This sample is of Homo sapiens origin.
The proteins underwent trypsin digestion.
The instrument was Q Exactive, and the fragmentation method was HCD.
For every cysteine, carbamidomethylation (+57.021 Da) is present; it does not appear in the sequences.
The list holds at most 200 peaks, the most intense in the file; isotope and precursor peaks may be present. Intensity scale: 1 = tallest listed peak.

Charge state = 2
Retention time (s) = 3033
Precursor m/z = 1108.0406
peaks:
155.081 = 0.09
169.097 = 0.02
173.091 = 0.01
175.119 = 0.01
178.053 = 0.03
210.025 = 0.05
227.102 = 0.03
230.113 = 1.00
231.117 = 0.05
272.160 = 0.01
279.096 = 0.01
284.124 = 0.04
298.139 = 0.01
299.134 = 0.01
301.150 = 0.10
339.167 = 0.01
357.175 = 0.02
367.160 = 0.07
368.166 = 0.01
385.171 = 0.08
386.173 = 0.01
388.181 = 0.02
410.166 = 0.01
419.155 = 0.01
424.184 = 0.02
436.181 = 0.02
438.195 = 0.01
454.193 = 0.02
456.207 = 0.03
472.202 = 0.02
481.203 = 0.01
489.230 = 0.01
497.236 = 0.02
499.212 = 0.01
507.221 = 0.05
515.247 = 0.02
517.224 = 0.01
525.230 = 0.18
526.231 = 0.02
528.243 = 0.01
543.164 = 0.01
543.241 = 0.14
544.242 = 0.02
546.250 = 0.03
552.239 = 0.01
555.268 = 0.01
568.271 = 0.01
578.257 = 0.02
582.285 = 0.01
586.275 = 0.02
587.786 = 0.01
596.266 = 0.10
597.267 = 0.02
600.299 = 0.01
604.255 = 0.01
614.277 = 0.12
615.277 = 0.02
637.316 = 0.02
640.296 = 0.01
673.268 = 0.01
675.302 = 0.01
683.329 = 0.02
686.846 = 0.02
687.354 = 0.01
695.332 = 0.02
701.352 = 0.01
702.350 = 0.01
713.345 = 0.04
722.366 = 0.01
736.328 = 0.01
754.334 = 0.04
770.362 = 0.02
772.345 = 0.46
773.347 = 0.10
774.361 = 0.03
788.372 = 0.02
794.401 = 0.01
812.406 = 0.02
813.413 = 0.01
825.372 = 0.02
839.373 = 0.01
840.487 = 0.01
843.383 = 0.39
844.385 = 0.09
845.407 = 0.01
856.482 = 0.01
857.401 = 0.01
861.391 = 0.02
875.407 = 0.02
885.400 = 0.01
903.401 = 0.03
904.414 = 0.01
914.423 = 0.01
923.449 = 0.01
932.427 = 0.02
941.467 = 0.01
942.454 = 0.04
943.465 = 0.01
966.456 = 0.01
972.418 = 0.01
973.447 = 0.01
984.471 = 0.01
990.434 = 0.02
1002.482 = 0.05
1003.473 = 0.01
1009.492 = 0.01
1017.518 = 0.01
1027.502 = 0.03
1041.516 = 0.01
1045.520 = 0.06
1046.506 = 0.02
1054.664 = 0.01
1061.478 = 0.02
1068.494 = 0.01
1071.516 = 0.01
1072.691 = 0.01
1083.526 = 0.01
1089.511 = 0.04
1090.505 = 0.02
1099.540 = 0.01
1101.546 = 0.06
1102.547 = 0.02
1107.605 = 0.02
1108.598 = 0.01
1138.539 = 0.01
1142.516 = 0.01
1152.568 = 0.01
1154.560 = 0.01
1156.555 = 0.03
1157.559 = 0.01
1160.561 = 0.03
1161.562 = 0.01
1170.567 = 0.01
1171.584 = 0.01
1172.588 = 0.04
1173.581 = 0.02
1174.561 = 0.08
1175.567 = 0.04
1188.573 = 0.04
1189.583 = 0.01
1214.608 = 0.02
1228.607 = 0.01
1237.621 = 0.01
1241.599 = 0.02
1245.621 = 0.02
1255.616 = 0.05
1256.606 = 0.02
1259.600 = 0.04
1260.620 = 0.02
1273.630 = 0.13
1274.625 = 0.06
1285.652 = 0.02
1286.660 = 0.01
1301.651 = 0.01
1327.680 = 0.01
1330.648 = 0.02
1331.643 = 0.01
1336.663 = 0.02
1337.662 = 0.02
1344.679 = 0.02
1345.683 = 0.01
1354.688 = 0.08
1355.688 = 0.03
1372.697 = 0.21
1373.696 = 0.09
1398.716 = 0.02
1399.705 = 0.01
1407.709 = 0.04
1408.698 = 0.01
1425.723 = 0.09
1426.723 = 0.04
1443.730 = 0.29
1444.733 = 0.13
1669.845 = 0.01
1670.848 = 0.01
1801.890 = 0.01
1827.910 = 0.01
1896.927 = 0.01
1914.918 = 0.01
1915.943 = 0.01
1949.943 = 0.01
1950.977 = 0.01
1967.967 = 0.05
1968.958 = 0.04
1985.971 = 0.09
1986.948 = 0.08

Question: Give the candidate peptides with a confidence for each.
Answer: LASPSGSTSSGLEVVAPEGTSAPGG (confidence 99%)

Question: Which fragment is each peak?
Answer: y3 = 230.113, y4 = 301.150, y5 = 388.181, y6 = 489.230, y7 = 546.250, y8 = 675.302, y9 = 772.345, y10 = 843.383, y11 = 942.454, y12 = 1041.516, y13 = 1170.567, b3 = 272.160, b7 = 600.299, b8 = 701.352, b9 = 788.372, b10 = 875.407, b11 = 932.427, b12 = 1045.520, b13 = 1174.561, b14 = 1273.630, b15 = 1372.697, b16 = 1443.730, b18 = 1669.845, b20 = 1827.910, b21 = 1914.918, b22 = 1985.971, y7-H2O = 528.243, y9-H2O = 754.334, y10-H2O = 825.372, y13-H2O = 1152.568, b7-H2O = 582.285, b8-H2O = 683.329, b9-H2O = 770.362, b10-H2O = 857.401, b11-H2O = 914.423, b12-H2O = 1027.502, b13-H2O = 1156.555, b14-H2O = 1255.616, b15-H2O = 1354.688, b16-H2O = 1425.723, b21-H2O = 1896.927, b22-H2O = 1967.967, a12 = 1017.518, prec-NH3 2+ = 1099.540, internal PG = 155.081, internal AP = 169.097, internal PE = 227.102, internal PEG = 284.124, internal APE = 298.139, internal TSAP = 357.175, internal PEGT = 385.171, internal PEGTS = 472.202, internal PSGSTS = 517.224, internal PEGTSA = 543.241, y3 isotope = 231.117, internal PEGT isotope = 386.173, internal PEGTSA isotope = 544.242, b8 isotope = 702.350, y9 isotope = 773.347, y10 isotope = 844.385, y11 isotope = 943.465, b13-H2O isotope = 1157.559, b13 isotope = 1175.567, b14 isotope = 1274.625, b15-H2O isotope = 1355.688, b15 isotope = 1373.696, b16-H2O isotope = 1426.723, b16 isotope = 1444.733, b18 isotope = 1670.848, b22-H2O isotope = 1968.958